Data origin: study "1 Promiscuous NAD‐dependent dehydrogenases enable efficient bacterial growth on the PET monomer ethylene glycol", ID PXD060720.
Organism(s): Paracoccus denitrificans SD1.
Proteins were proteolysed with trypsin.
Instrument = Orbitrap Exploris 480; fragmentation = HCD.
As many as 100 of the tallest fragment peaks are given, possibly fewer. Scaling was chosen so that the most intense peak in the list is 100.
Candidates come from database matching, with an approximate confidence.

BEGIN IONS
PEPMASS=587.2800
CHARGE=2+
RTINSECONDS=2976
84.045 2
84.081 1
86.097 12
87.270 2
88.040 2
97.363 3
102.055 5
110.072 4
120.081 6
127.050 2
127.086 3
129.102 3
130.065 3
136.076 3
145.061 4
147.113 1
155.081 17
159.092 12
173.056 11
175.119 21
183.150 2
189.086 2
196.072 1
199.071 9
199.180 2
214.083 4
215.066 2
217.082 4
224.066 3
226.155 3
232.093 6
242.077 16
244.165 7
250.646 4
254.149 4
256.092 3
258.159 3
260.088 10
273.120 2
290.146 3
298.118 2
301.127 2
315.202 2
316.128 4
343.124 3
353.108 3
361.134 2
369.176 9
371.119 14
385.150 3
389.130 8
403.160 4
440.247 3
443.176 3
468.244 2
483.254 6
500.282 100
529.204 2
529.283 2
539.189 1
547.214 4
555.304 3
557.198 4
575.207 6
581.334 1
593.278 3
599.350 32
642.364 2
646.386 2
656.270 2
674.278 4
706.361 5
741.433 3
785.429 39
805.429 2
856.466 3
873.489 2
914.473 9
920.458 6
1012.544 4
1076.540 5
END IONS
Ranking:
  DGSEWVPIDR	very high, 99%
Calculated mass: 1172.5462 Da
Bond coverage: 7 of 9
Protein: 5'-Nucleotidase domain protein (Pden_2882, A1B622)
Organism: Paracoccus denitrificans
Measured neutral mass: 1172.545 Da
Assigned peaks:
500.282	y4
785.429	y6
599.350	y5
175.119	y1
242.077	b3-H2O
371.119	b4-H2O
159.092	W immonium
86.097	L/I immonium
173.056	b2
260.088	b3
199.071	internal SE-H2O
914.473	y7
389.130	b4
575.207	b5
483.254	y4-NH3
232.093	a3
102.055	E immonium
145.061	a2
547.214	a5
316.128	internal EW
557.198	b5-H2O
674.278	b6
217.082	internal SE
403.160	internal SEW
385.150	internal SEW-H2O
290.146	y2
84.045	E-H2O immonium
298.118	internal EW-H2O
361.134	a4
88.040	a1
273.120	y2-NH3
656.270	b6-H2O
189.086	internal SE-CO
581.334	y5-H2O